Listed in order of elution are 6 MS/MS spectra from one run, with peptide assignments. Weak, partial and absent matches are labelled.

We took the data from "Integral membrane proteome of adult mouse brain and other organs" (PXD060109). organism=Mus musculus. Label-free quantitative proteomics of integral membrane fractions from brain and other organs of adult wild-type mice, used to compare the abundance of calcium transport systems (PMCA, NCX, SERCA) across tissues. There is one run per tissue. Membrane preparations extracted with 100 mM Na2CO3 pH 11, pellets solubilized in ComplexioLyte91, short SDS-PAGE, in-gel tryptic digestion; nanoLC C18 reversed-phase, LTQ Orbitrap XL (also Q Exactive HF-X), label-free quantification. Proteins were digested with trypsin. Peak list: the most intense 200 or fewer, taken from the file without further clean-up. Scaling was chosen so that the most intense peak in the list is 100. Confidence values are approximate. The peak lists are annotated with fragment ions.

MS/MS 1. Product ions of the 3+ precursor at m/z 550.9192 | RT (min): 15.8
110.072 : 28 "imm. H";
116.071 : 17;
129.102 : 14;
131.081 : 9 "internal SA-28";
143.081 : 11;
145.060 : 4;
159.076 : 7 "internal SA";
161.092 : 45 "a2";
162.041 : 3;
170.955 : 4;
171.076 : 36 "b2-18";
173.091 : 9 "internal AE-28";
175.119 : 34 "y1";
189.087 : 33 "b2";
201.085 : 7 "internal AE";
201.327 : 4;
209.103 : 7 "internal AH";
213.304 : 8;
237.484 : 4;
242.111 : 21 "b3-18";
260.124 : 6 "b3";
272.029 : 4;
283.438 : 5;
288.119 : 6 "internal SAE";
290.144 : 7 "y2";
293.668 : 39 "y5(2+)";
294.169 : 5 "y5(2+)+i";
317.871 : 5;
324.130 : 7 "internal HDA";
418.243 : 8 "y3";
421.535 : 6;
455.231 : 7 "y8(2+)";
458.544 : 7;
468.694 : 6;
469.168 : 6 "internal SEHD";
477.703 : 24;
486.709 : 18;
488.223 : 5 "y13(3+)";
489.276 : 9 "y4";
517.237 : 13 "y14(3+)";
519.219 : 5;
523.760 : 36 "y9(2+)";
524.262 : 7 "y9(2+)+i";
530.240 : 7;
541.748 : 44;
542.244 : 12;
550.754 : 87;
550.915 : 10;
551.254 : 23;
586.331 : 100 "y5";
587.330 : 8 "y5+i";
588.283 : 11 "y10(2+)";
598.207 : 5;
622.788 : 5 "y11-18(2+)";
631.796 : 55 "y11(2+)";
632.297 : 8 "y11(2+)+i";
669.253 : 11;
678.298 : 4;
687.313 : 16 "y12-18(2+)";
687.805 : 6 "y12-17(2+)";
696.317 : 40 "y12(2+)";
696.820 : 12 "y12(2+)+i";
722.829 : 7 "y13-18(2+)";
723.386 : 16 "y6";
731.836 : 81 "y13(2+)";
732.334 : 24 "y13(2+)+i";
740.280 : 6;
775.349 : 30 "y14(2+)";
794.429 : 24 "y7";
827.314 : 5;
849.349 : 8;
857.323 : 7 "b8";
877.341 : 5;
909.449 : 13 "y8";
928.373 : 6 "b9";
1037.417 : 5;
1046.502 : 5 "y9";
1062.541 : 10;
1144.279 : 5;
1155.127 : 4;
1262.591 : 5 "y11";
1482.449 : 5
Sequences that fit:
1. TSAESEHDAHPAKDR (confidence 99%)
Molecular formula: C66H103N23O27
Theoretical neutral mass: 1649.7394 Da
Share of listed intensity explained: 68%
Stretches of unproven order: none

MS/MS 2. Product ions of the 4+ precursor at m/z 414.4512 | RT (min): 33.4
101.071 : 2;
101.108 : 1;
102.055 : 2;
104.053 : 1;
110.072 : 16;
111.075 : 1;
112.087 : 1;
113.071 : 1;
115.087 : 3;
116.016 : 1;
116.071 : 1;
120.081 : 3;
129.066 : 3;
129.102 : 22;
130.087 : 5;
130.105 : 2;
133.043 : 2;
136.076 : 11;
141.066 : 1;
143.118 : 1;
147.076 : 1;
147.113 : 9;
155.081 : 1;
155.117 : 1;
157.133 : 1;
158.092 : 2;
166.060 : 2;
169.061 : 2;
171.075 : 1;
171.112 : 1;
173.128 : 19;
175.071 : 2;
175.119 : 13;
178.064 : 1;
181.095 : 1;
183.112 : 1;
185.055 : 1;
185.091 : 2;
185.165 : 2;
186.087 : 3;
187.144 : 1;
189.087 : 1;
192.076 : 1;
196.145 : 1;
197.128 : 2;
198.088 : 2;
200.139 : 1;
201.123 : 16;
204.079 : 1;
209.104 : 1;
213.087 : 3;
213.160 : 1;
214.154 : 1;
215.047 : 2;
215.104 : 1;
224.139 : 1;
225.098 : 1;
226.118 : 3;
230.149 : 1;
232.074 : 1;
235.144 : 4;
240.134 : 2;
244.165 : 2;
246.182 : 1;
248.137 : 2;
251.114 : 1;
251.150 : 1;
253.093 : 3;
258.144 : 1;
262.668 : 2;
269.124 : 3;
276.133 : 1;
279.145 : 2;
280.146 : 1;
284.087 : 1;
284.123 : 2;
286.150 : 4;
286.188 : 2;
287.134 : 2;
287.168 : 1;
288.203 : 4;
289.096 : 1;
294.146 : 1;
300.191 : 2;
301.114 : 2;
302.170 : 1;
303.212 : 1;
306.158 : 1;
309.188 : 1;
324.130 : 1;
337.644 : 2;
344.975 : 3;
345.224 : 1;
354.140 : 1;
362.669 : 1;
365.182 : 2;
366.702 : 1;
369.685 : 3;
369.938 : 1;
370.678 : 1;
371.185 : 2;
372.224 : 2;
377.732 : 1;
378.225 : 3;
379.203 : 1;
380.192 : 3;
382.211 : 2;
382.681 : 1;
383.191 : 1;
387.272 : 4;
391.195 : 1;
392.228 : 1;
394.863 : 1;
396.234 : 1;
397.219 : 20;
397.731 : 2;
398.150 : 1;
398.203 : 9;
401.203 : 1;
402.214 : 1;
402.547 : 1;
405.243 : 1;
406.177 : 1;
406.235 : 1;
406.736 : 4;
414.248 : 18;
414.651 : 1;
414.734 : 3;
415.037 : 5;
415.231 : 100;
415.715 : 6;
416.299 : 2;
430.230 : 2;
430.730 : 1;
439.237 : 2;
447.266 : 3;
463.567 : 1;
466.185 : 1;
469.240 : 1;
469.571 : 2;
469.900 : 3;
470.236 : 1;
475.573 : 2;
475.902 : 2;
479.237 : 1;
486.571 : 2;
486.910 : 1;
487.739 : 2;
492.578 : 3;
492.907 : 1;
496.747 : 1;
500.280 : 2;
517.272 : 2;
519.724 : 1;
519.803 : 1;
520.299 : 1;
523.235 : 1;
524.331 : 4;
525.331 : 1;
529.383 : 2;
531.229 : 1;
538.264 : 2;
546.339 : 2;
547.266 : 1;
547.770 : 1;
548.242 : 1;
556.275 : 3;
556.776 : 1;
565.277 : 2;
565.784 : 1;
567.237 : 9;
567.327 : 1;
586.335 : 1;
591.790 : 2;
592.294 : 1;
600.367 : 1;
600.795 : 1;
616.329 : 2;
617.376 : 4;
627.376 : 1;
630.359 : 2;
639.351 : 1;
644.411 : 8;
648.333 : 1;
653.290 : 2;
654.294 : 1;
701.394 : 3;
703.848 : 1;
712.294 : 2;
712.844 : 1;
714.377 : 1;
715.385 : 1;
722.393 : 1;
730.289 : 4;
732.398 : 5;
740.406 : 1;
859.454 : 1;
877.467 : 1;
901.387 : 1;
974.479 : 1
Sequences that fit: no peptide assigned

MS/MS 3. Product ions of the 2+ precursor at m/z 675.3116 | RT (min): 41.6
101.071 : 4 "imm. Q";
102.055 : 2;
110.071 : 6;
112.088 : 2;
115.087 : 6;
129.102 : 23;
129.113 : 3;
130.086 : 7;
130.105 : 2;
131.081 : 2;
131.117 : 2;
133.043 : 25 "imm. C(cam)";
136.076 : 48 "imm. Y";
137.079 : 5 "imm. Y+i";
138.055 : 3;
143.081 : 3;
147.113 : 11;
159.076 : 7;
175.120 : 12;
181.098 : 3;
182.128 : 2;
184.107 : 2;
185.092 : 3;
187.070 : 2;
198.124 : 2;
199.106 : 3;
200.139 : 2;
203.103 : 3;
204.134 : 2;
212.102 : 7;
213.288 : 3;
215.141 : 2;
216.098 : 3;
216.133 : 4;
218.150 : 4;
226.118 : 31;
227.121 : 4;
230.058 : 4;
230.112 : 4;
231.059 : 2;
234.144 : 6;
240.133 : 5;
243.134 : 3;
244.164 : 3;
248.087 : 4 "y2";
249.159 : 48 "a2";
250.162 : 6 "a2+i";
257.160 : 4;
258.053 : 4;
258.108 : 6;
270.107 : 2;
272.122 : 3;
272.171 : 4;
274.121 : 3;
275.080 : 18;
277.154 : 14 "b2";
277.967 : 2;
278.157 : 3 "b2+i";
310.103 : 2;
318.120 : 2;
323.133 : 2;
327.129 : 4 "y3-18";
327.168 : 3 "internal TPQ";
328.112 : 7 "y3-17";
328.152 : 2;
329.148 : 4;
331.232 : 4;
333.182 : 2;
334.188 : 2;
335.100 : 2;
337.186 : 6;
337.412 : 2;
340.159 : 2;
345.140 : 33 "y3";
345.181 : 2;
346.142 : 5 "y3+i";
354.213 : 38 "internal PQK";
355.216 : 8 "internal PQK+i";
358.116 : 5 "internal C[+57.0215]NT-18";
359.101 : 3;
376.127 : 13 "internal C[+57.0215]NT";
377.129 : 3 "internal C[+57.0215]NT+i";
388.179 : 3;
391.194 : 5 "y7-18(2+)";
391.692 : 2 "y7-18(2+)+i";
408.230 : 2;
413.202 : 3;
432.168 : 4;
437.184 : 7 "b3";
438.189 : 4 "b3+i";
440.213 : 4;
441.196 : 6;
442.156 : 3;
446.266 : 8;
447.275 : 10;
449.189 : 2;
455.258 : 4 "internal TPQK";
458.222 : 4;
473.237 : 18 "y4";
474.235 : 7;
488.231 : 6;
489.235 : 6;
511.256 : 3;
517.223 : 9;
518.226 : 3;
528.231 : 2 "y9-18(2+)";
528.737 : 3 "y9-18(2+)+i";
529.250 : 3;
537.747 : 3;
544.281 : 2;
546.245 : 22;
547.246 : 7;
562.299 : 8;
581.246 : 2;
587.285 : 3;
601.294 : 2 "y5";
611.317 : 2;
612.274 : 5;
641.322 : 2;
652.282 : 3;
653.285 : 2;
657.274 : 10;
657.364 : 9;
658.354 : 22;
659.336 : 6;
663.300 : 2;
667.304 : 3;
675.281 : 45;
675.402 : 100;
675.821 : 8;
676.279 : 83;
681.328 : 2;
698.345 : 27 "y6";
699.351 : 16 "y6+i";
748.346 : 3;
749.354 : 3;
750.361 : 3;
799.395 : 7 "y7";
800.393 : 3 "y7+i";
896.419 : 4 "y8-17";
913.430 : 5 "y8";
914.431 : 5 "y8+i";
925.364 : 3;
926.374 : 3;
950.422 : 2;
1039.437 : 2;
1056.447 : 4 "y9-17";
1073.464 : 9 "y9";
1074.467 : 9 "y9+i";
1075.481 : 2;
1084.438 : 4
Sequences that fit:
1. YLC[+57.0215]NTPQKPND (confidence 99%)
Molecular formula: C57H88N16O20S
Theoretical neutral mass: 1348.6082 Da
Share of listed intensity explained: 36%
Stretches of unproven order: Y1-L2, N10-D11

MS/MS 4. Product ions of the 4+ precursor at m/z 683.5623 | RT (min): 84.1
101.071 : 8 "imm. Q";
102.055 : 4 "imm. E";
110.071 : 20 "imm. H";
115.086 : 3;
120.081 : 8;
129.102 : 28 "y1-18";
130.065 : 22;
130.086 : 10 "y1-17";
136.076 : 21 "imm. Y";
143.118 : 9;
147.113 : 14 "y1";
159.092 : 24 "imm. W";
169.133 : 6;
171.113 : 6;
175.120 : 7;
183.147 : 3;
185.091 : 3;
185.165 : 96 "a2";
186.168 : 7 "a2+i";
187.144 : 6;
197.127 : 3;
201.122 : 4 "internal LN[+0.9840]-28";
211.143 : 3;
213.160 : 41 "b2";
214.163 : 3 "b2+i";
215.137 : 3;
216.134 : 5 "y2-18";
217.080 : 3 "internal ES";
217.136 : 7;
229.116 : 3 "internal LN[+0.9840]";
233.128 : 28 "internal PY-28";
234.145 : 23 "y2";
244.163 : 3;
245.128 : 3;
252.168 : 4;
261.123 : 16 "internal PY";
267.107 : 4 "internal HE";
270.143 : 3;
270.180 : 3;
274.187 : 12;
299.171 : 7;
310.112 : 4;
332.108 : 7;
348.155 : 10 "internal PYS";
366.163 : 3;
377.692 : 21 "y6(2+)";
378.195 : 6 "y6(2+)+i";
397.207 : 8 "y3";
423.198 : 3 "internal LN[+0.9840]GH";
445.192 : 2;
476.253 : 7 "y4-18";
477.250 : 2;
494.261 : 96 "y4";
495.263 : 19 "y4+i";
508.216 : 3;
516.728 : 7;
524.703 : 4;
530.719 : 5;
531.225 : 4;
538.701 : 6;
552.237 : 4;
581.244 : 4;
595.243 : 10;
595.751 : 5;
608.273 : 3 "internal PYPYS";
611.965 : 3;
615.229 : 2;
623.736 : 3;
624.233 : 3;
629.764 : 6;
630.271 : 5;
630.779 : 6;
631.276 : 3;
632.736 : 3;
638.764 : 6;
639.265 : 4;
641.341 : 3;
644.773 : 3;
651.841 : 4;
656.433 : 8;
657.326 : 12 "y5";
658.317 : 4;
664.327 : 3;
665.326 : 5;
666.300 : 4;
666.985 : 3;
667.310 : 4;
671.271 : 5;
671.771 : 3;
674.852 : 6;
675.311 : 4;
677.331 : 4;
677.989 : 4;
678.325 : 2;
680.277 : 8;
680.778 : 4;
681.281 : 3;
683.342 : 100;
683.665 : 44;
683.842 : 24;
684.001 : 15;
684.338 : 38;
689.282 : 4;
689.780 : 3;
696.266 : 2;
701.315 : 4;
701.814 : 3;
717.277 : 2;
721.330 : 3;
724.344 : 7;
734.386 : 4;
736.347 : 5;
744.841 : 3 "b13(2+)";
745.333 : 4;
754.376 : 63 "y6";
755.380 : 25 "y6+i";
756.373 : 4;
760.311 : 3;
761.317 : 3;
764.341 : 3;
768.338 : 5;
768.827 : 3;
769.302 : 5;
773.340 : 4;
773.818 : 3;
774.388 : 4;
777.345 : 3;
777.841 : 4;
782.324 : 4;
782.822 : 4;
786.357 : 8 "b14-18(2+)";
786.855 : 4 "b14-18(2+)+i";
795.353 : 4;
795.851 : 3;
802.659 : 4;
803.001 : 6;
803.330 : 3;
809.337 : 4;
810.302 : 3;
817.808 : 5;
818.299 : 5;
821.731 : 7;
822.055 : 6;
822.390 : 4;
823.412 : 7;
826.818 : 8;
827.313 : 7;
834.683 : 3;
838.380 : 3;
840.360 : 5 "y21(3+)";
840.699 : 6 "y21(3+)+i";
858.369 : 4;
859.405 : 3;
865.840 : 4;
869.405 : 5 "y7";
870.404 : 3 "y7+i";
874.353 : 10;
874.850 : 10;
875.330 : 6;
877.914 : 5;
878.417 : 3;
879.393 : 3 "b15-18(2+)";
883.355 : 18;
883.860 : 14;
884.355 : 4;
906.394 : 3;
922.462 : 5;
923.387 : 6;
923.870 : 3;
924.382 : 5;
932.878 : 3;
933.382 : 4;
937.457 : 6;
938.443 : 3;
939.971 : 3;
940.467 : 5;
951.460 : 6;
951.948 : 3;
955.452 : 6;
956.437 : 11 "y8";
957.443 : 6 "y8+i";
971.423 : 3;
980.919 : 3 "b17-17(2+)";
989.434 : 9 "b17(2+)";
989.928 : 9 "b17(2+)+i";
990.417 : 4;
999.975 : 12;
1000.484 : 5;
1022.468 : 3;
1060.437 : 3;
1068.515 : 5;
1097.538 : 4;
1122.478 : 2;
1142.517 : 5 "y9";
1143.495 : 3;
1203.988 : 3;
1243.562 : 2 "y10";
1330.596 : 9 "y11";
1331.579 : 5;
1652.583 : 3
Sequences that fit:
1. IVLN[+0.9840]GHEEQNHESTWSDPYPYSK (confidence 70%)
2. IVLNGHEEQN[+0.9840]HESTWSDPYPYSK (confidence 15%)
3. IVLNGHEEQ[+0.9840]NHESTWSDPYPYSK (confidence 5%)

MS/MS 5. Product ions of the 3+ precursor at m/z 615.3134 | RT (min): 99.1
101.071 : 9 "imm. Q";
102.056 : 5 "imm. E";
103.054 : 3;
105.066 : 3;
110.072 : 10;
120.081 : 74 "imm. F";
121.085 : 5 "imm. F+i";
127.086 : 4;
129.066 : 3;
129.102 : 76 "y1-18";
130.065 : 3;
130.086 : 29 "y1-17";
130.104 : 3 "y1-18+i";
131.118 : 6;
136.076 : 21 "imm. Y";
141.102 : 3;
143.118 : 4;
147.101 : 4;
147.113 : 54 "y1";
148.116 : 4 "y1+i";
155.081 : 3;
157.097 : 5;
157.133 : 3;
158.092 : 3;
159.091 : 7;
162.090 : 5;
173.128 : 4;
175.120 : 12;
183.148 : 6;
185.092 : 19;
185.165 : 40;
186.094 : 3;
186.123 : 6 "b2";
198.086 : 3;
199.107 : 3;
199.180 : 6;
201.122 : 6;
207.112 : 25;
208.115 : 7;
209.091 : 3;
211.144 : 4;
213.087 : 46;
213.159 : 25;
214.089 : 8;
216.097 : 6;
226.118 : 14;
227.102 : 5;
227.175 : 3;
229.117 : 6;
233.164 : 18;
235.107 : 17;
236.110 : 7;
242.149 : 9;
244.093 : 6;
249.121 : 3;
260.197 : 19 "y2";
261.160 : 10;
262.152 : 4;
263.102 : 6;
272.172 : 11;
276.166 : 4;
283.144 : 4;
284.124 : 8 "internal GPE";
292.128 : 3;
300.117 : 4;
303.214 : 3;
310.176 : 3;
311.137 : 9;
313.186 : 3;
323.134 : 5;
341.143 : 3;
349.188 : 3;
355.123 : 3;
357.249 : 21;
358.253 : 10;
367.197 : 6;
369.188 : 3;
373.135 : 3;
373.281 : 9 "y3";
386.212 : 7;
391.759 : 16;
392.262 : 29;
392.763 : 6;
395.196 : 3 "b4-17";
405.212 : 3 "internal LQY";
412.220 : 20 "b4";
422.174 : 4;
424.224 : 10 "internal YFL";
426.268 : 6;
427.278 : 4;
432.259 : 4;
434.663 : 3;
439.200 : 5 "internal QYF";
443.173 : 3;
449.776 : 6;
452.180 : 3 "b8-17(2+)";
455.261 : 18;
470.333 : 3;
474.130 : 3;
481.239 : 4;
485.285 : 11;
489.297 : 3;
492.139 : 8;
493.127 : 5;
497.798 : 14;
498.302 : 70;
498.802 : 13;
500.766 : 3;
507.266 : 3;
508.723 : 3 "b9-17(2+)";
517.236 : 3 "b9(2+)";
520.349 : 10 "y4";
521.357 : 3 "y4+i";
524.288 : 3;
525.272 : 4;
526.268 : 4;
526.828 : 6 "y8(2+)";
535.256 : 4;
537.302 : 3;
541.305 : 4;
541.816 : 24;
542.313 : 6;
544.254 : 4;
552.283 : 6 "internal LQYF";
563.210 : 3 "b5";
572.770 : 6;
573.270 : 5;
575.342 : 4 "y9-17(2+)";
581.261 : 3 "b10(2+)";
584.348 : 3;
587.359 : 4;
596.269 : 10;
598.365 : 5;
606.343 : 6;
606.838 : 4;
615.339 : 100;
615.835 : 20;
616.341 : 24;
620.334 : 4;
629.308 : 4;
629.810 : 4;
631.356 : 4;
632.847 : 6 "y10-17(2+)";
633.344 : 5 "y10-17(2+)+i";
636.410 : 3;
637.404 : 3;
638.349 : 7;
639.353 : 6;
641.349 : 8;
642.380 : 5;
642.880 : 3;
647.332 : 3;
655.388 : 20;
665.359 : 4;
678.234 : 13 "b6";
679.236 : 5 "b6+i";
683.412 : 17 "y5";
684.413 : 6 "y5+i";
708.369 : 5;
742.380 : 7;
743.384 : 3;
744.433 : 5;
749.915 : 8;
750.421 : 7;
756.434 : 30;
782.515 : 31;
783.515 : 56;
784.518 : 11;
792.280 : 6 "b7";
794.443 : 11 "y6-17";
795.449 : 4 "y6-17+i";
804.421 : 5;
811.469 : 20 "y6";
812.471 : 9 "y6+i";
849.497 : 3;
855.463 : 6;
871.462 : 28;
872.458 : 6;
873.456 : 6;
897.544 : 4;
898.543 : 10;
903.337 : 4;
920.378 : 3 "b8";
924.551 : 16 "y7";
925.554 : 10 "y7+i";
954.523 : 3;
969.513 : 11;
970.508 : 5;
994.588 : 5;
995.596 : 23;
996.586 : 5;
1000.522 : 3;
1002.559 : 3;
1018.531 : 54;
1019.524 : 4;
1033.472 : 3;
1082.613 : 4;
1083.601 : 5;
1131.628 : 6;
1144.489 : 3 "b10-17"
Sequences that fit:
1. KGPEC[+47.9847]DNKLQYFLIK (confidence 80%)

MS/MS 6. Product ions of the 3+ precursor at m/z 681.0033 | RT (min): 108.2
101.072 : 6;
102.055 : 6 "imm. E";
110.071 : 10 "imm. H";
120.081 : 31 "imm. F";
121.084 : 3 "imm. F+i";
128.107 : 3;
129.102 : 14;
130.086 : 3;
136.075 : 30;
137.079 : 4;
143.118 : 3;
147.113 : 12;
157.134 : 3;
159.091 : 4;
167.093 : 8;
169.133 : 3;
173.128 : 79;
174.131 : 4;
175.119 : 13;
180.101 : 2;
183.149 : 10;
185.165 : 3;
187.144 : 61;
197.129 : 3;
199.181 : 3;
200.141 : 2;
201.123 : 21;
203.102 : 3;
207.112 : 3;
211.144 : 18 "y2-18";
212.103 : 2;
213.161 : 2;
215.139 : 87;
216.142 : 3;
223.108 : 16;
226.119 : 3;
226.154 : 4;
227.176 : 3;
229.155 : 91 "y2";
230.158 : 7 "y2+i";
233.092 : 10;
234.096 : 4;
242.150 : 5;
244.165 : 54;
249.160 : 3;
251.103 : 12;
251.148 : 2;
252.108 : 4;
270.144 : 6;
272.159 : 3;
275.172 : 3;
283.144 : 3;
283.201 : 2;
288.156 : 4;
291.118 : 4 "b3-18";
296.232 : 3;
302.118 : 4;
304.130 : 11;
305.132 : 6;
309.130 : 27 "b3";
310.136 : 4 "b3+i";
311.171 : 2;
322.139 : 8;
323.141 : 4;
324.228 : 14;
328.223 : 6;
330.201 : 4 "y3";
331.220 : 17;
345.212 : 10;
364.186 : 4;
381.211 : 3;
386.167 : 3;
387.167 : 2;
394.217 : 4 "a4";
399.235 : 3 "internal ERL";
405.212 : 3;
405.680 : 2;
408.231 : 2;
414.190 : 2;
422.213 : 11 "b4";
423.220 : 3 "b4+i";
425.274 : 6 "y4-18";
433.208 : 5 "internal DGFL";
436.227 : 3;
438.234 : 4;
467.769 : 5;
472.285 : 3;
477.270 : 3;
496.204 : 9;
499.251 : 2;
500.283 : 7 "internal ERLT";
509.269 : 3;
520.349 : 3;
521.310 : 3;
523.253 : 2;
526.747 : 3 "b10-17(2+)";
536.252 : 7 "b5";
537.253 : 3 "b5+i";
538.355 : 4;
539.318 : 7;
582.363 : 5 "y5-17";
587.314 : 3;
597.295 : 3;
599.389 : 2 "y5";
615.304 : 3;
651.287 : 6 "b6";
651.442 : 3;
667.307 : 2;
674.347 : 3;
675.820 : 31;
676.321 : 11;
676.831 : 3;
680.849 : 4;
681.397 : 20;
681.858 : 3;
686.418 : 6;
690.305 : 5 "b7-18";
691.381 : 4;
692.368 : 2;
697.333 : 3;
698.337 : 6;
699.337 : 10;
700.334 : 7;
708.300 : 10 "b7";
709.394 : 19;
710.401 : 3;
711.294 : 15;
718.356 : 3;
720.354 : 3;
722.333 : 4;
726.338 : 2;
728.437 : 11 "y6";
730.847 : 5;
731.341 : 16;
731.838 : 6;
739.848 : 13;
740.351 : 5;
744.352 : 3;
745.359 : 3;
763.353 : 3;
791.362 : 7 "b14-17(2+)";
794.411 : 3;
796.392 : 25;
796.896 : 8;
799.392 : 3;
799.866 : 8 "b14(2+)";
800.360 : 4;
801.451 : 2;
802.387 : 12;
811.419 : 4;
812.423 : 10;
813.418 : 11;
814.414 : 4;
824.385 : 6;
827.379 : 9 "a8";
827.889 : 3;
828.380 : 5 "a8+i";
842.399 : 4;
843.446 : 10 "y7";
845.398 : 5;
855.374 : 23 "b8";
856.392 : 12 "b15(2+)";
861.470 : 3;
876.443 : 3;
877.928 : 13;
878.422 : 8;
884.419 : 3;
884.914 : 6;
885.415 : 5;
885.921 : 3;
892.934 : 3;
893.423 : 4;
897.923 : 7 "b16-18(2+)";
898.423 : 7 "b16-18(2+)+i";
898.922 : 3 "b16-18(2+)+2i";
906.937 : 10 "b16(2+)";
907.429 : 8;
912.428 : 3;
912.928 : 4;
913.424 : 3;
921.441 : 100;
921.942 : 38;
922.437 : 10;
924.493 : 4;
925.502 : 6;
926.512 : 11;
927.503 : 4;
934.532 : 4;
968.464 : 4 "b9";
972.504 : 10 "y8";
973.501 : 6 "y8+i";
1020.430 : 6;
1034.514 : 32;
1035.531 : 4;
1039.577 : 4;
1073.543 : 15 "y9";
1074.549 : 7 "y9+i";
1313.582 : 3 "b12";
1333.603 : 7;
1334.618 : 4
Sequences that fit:
1. GGH[+57.0215]INDGFLTEDERLTPL (confidence 45%)
2. [+57.0215]-GGHINDGFLTEDERLTPL (confidence 30%)